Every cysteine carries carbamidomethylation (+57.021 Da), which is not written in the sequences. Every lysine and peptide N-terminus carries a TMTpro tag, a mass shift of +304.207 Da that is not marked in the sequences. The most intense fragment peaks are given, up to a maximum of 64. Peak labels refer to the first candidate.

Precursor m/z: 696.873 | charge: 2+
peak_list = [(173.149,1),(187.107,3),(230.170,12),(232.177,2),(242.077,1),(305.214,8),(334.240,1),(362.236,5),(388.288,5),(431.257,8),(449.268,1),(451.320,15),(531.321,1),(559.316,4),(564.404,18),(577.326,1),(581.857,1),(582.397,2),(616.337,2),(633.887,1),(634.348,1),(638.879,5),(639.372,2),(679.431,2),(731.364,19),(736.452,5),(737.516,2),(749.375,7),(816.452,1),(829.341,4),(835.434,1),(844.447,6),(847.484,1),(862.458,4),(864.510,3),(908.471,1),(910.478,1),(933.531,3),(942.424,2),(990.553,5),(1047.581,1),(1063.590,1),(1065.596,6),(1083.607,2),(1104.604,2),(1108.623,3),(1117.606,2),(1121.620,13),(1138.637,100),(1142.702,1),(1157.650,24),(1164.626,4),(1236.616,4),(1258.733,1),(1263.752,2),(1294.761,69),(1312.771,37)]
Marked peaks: 731.364 -> b5-98, 564.404 -> y2, 451.320 -> y1, 431.257 -> b2-98, 305.214 -> tag ion, 844.447 -> b6-98, 736.452 -> y4, 362.236 -> b1, 559.316 -> b3-98, 829.341 -> b5, 933.531 -> y6-98, 864.510 -> y5, 679.431 -> y3, 616.337 -> b4-98, 942.424 -> b6, 847.484 -> y5-17, 334.240 -> a1
Proposed sequence: GS(+79.97)QGDIK (confidence 99%)
Mods: phosphorylation on S2 | Elemental formula: C44[13C]14H100N11[15N]4O21P | Calculated monoisotopic mass: 1391.7307 Da | Share of listed intensity explained: 24% | Bond coverage: 6 of 6 | Observed mass: 1391.731 Da | Residues the ladder does not order: none

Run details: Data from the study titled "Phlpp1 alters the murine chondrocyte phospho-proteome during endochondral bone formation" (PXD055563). Origin (species): Mus musculus. Sample details: material: chondrocytes; extract: phosphopeptide enriched (Fe-NTA); fraction: 04. Proteolytic enzyme: trypsin. MS instrument: Orbitrap Fusion Lumos.